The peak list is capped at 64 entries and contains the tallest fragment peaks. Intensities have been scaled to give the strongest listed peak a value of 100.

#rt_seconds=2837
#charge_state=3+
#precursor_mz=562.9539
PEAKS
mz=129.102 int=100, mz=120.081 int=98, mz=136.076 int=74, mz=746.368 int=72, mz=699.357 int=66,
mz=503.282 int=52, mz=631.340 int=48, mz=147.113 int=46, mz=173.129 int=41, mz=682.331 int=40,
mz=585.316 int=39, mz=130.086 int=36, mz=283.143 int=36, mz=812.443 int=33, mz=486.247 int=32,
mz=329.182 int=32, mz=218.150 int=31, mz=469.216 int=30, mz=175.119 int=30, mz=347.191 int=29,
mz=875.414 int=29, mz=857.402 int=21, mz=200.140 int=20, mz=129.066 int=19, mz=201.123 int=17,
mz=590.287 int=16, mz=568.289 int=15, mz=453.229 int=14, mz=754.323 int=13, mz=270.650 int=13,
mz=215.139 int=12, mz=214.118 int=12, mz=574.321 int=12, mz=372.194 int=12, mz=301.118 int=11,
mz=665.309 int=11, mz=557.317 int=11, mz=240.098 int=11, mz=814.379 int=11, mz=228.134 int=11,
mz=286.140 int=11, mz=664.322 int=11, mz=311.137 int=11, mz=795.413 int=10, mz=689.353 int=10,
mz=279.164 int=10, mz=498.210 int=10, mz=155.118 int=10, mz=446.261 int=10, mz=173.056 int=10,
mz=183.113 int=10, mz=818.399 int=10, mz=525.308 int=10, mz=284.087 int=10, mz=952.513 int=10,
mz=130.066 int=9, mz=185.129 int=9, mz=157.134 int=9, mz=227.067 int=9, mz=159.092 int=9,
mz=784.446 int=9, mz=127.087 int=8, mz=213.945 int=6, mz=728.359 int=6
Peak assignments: 147.113 -> y1; 218.150 -> y2; 347.191 -> y3; 446.261 -> y4; 503.282 -> y5; 574.321 -> y6; 631.340 -> y7; 746.368 -> y8; 875.414 -> y9; 486.247 -> b4; 585.316 -> b5; 699.357 -> b6; 812.443 -> b7; 129.102 -> y1-H2O; 130.086 -> y1-NH3; 200.140 -> y2-H2O; 201.123 -> y2-NH3; 329.182 -> y3-H2O; 728.359 -> y8-H2O; 857.402 -> y9-H2O; 469.216 -> b4-NH3; 568.289 -> b5-NH3; 682.331 -> b6-NH3; 795.413 -> b7-NH3; 557.317 -> a5; 784.446 -> a7; 129.066 -> internal GA; 173.056 -> internal DG; 214.118 -> internal NV; 228.134 -> internal NI; 286.140 -> internal GVE; 159.092 -> Imm-W
Rank 1: KGWNVNIEDGAGVEAK, probability 99%
Precursor mass error: +1.5 ppm | Matched intensity: 62% | Bonds covered: 12 of 15 | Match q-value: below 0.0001 | Taxon: Dreissena polymorpha

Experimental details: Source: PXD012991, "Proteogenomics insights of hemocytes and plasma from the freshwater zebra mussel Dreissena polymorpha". Taxon: Dreissena polymorpha. The digestion used trypsin. Data acquired on Q Exactive.